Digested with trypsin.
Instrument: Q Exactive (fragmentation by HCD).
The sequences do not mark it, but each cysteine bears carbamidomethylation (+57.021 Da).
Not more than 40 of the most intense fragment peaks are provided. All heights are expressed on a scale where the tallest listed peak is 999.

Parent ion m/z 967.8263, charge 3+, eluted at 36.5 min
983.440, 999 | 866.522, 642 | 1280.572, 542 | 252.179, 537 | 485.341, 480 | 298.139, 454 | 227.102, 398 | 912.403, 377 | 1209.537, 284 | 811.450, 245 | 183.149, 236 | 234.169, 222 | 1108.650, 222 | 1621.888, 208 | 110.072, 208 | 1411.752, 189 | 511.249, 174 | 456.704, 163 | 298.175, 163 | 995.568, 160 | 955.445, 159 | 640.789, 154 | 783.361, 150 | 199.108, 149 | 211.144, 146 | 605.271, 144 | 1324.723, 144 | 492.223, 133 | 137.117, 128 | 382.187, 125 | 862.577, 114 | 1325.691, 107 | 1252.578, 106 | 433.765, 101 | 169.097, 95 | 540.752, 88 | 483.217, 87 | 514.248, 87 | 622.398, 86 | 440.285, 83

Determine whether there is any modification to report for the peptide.
Yep: a heavy SILAC label on R2, a heavy SILAC label on K24 and a heavy SILAC label on K26.

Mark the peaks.
b9 at 983.440; y7 at 866.522; b12 at 1280.572; y2 at 252.179; y4 at 485.341; int(EAP) at 298.139; int(PE) at 227.102; b8 at 912.403; b11 at 1209.537; y14++ at 811.450; int(PL-CO) at 183.149; y2-H2O at 234.169; y9 at 1108.650; y14 at 1621.888; immonium H at 110.072; y12 at 1411.752; b4 at 511.249; b8++ at 456.704; int(PLS) at 298.175; y8 at 995.568; a9 at 955.445; b12++ at 640.789; b7 at 783.361; int(PE-CO) at 199.108; int(PL) at 211.144; b11++ at 605.271; y11 at 1324.723; b9++ at 492.223; y1-H2O at 137.117; int(PFH) at 382.187; a12 at 1252.578; y7++ at 433.765; int(AP) at 169.097; b10++ at 540.752; b9-H2O++ at 483.217; int(PLSSE) at 514.248; y5 at 622.398

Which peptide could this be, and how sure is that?
TR[Label:13C(6)15N(4)]QDGSQEAPEAPLSSELEPFHPK[Label:13C(6)15N(2)]PK[Label:13C(6)15N(2)]
Confidence: firm